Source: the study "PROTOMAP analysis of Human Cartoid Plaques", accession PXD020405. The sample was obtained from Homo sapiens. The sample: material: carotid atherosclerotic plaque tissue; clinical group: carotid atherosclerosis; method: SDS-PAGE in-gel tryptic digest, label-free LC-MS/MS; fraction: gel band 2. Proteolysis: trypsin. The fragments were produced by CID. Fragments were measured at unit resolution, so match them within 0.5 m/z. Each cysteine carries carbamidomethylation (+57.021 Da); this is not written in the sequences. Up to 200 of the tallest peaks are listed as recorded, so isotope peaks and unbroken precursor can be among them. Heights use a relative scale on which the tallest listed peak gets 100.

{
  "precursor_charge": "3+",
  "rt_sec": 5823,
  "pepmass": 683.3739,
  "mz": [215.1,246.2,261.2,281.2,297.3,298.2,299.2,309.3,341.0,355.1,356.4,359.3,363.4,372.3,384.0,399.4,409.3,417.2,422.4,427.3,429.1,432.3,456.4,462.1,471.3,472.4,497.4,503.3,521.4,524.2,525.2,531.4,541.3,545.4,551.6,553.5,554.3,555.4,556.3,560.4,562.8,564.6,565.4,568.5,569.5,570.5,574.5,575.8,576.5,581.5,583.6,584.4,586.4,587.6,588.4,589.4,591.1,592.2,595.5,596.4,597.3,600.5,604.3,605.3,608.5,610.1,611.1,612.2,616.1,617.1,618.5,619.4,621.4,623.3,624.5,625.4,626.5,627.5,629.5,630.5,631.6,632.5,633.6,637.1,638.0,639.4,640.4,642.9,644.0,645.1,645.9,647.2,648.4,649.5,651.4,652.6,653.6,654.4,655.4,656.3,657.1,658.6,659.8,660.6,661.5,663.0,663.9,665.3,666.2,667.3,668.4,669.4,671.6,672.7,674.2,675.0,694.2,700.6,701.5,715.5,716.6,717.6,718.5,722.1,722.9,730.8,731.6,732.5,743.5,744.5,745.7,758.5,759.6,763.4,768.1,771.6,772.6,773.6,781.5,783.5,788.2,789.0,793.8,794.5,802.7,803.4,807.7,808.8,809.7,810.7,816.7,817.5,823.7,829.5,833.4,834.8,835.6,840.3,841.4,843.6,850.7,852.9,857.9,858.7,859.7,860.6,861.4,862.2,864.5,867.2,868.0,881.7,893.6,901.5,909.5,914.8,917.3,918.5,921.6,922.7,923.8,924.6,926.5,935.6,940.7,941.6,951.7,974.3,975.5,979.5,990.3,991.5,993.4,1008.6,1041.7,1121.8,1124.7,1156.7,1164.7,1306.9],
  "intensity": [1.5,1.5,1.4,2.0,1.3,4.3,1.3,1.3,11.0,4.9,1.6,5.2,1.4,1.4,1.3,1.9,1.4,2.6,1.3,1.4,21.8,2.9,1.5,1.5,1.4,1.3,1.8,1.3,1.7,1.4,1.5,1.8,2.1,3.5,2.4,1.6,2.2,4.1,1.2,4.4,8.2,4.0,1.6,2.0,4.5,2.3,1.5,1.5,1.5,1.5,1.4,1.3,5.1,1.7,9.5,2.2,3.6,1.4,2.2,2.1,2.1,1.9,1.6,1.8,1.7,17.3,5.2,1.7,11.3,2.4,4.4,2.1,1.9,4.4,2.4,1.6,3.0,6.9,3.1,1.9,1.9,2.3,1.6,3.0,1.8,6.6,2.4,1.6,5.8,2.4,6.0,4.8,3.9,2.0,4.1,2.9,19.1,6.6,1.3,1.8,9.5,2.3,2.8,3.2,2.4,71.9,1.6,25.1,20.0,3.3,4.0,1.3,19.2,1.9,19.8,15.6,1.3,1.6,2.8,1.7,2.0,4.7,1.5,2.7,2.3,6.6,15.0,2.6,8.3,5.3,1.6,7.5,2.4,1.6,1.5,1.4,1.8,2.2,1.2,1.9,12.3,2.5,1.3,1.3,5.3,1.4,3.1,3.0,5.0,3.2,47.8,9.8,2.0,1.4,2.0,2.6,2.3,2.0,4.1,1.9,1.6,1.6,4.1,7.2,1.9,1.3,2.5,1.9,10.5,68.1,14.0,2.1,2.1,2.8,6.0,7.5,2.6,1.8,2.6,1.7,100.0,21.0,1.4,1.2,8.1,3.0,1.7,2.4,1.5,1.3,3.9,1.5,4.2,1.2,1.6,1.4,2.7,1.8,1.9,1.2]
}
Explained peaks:
432.3  y4
588.4  y6
701.5  y7
758.5  y8
921.6  y9
653.6  y13++
731.6  y14++
788.2  y15++
816.7  y16++
867.2  y17++
923.8  y18++
616.1  y18+++
417.2  b4
743.5  b7
674.2  b13++
665.3  b13-H2O++
589.4  y6 M+1
922.7  y9 M+1
Best hit: TTLTGLRPGTEYGIGVS(+27.99)AVK (0.85)
Modifications: formylation on S17 | Formula: C90H150N24O30 | Share of listed intensity explained: 35% | Bonds covered: 11 of 19 | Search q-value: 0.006 | Source protein: Tenascin (TNC, P24821) | Organism: Homo sapiens